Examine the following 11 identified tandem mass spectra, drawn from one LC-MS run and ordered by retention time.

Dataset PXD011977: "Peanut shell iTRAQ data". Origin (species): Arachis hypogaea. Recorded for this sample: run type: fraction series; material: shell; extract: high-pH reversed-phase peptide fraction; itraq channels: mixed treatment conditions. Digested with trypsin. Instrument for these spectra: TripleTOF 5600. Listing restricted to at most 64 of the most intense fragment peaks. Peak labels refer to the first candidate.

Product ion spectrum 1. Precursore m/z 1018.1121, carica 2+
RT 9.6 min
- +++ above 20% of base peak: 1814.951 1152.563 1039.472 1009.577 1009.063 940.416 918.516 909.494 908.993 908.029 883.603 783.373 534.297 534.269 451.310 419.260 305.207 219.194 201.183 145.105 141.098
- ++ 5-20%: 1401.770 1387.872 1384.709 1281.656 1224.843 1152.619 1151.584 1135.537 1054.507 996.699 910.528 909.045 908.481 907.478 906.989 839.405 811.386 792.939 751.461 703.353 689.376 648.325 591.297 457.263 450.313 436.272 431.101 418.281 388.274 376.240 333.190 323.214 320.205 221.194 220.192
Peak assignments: 534.269: b2, 451.310: y1, 1152.563: b8, 1009.577: p-NH3++, 940.416: b6, 419.260: b1, 883.603: y2, 996.699: y3, 1387.872: y6, 792.939: b9++, 811.386: b5, 1135.537: b8-NH3, 751.461: y8++, 591.297: b3, 648.325: b4
Best hit: (itraq8)-NDGGYEVIK(itraq8)K(itraq8) - 99%
Theoretical neutral mass: 2034.1878 Da | Measured neutral mass: 2034.210 Da

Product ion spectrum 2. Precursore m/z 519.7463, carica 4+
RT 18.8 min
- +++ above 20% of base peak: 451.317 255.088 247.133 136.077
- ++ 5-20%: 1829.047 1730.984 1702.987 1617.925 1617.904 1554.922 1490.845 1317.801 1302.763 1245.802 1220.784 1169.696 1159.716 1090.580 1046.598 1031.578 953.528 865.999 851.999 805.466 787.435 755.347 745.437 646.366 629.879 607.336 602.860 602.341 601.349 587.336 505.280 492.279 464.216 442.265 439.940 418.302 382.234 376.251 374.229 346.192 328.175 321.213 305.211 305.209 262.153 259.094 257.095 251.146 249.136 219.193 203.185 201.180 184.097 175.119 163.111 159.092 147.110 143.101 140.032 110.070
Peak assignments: 136.077: Imm-Y, 175.119: y1, 110.070: Imm-H, 755.347: y7, 262.153: y2, 805.466: b4, 787.435: b4-H2O, 442.265: b1, 587.336: b2-H2O, 464.216: y4
Best hit: (itraq8)-HYLSMTGGGLGAYSDSR - 90%
Theoretical neutral mass: 2075.0049 Da | Measured neutral mass: 2074.956 Da

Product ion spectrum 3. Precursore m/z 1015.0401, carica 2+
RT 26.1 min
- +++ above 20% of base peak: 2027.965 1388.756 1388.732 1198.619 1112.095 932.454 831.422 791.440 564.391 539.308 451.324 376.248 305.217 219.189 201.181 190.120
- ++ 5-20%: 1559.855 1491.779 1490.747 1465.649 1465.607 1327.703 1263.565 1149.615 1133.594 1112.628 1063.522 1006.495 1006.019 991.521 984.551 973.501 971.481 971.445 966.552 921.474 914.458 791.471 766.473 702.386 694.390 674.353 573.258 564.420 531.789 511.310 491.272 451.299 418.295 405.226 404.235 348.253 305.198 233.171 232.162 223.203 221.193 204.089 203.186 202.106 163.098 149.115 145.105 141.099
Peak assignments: 376.248: b1, 451.324: y1, 564.391: y2, 539.308: b2, 831.422: b4, 932.454: b5, 1198.619: y8, 966.552: y6, 511.310: a2, 702.386: b3, 766.473: y4, 1006.019: p-H2O++, 914.458: b5-H2O, 1063.522: b6, 1263.565: b8, 1465.649: b10, 1006.495: p-NH3++, 348.253: a1, 1490.747: y10
Best hit: (itraq8)-AYYETMAESDLK(itraq8) - 99%
Theoretical neutral mass: 2028.0335 Da | Measured neutral mass: 2028.066 Da

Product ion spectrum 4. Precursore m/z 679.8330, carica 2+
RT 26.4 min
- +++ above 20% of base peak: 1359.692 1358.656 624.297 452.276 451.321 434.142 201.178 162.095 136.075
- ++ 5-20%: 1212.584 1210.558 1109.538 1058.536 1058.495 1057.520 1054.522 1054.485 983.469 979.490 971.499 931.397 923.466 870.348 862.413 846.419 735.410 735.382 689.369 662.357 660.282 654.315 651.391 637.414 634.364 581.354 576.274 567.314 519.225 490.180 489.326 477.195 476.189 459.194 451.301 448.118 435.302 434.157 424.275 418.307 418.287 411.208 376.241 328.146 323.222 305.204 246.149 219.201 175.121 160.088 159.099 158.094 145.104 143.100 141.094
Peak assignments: 624.297: y5, 870.348: y7, 175.121: y1, 923.466: b6, 735.410: b4, 158.094: y1-NH3, 489.326: b2
Best hit: (itraq8)-AIMDMGFNR - 90%
Theoretical neutral mass: 1357.6789 Da | Measured neutral mass: 1357.651 Da

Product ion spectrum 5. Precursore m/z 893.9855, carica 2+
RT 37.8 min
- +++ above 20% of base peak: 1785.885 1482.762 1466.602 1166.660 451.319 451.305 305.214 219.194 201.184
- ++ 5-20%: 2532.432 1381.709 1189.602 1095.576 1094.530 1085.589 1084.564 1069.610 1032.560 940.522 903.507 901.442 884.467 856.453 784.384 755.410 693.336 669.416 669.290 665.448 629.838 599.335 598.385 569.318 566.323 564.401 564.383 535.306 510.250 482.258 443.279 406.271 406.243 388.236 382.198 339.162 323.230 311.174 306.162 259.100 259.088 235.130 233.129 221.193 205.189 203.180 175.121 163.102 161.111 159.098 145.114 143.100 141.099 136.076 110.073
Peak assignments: 451.319: y1, 305.214: whole tag, 136.076: Imm-Y, 569.318: b2, 903.507: y5, 1381.709: y8, 755.410: b3, 669.416: y3, 1032.560: y6, 598.385: y2, 1189.602: b7
Best hit: (itraq8)-TYWEFSAFK(itraq8) - 90%
Theoretical neutral mass: 1785.9551 Da | Measured neutral mass: 1785.956 Da

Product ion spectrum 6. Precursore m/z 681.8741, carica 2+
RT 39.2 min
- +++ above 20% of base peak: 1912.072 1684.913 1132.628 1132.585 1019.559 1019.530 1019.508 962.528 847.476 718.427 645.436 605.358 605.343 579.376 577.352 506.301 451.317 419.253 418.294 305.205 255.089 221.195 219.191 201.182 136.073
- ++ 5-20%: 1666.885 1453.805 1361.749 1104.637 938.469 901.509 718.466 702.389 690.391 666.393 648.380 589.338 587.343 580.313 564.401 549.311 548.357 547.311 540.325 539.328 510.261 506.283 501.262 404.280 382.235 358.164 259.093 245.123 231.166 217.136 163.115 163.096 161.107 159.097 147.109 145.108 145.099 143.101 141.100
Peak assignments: 1019.530: b7, 718.427: b4, 605.358: b3, 1132.628: b8, 419.253: b1, 577.352: a3, 962.528: b6, 847.476: b5, 506.283: b2, 587.343: b3-H2O, 231.166: y2
Best hit: (itraq8)-NSVIEDGLVI - 99%
Theoretical neutral mass: 1361.7709 Da | Measured neutral mass: 1361.734 Da

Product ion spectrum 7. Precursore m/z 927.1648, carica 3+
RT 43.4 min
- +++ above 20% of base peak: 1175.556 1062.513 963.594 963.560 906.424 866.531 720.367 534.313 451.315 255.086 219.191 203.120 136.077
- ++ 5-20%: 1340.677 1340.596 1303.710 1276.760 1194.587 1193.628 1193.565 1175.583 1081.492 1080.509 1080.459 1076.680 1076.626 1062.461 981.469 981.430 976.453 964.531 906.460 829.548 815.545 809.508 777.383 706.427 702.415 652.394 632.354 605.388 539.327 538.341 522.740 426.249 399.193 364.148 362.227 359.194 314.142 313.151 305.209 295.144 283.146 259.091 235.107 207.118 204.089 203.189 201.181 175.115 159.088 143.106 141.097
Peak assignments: 963.560: y9, 136.077: Imm-Y, 1062.513: b8-H2O, 534.313: b2, 866.531: y8, 1276.760: y12, 1080.509: b8, 1340.677: b10, 539.327: internal PGGTIL, 538.341: y4, 1076.680: y10, 906.460: b6, 313.151: internal PGGT, 1193.628: b9, 1175.583: b9-H2O, 976.453: b7-NH3, 809.508: y7
Best hit: (itraq8)-TQADGESSLFYAEIPGGTILLHR - 90%
Theoretical neutral mass: 2778.4495 Da | Measured neutral mass: 2778.473 Da

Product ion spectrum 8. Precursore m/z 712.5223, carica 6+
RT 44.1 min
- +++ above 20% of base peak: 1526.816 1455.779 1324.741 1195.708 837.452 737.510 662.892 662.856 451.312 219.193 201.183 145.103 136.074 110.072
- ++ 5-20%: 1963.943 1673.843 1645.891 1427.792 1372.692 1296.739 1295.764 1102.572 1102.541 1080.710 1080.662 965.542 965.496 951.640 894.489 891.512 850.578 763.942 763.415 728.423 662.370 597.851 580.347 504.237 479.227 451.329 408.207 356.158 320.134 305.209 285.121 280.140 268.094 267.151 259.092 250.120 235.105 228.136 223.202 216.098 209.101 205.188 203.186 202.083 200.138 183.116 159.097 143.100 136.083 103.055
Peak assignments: 1195.708: b5, 1324.741: b6, 1526.816: b8, 1455.779: b7, 451.312: y1, 136.074: Imm-Y, 662.892: b6++, 110.072: Imm-H, 837.452: b9++, 737.510: b1, 209.101: internal AH, 216.098: internal SQ, 1427.792: a7, 305.209: whole tag, 202.083: internal SN, 894.489: y5, 1102.541: b24+++, 850.578: b2, 1080.662: b4, 1102.572: y7, 951.640: b3, 280.140: internal AHA, 235.105: internal FS, 1963.943: y15, 1372.692: y10, 965.496: y6, 580.347: y2
Best hit: (itraq8)-K(itraq8)LTEDEMAFFSQSALNYSNLAQAHAAENEK(itraq8) - 90%
Theoretical neutral mass: 4269.1780 Da | Measured neutral mass: 4269.090 Da

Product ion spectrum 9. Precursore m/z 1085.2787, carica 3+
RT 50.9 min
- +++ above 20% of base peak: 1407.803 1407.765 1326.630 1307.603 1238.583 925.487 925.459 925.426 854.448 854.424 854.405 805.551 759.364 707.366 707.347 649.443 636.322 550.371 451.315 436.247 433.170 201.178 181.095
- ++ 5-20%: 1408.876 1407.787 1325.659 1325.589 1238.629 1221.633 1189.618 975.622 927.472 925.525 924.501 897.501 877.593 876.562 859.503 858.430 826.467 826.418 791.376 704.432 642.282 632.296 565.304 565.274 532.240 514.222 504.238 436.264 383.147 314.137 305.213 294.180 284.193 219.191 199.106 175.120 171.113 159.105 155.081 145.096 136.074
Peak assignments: 925.487: b6, 707.366: b4, 1407.803: y11, 854.448: b5, 433.170: internal PGYD, 451.315: y1, 636.322: b3, 649.443: y3, 1238.583: b9, 805.551: y5, 1307.603: b10-H2O, 436.247: b1, 1325.659: b10, 876.562: y6, 532.240: internal PGYDV, 565.304: b2, 305.213: whole tag, 136.074: Imm-Y
Best hit: (itraq8)-MEAAFAPTDSPLPTIPGYDVAGVVVK(itraq8) - 90%
Theoretical neutral mass: 3252.7566 Da | Measured neutral mass: 3252.814 Da

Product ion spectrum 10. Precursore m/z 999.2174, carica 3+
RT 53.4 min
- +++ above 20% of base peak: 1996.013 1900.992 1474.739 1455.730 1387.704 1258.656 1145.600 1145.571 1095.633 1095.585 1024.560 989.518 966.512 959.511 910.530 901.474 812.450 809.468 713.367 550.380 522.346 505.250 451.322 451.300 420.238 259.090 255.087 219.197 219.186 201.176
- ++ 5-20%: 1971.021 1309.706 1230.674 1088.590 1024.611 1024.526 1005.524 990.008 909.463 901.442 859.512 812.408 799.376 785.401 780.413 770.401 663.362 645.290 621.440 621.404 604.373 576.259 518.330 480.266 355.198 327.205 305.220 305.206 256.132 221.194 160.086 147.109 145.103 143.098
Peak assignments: 451.322: y1, 1474.739: b11, 1387.704: b10, 1024.560: y8, 959.511: b6, 901.474: b14++, 1145.600: b8, 910.530: y6, 812.450: b5, 1095.633: y9, 522.346: y2, 1900.992: b15, 420.238: b1, 1258.656: b9, 1230.674: a9, 1309.706: y11, 785.401: b12-H2O++, 480.266: b6++
Best hit: (itraq8)-DHGVVFEGLESIVDVAGGTGMVAK(itraq8) - 99%
Theoretical neutral mass: 2994.5946 Da | Measured neutral mass: 2994.630 Da

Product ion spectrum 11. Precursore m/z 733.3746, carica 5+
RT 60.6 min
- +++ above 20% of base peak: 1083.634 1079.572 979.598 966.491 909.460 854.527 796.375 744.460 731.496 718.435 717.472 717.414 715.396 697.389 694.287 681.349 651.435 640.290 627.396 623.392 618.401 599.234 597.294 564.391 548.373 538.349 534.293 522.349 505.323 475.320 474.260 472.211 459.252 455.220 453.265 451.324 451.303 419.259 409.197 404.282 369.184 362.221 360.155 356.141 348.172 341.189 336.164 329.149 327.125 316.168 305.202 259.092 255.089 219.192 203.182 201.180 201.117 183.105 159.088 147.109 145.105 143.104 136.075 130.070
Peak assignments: 796.375: b4, 966.491: b6, 538.349: y2, 909.460: b5, 451.324: y1, 136.075: Imm-Y, 651.435: y3, 1079.572: b7, 534.293: b2, 681.349: b3, 453.265: y6-NH3++, 419.259: b1, 697.389: y11++
Best hit: (itraq8)-NDFDLGLNTLDYEVWLGDVSIGAAELSK(itraq8) - 90%
Theoretical neutral mass: 3661.8977 Da | Measured neutral mass: 3661.837 Da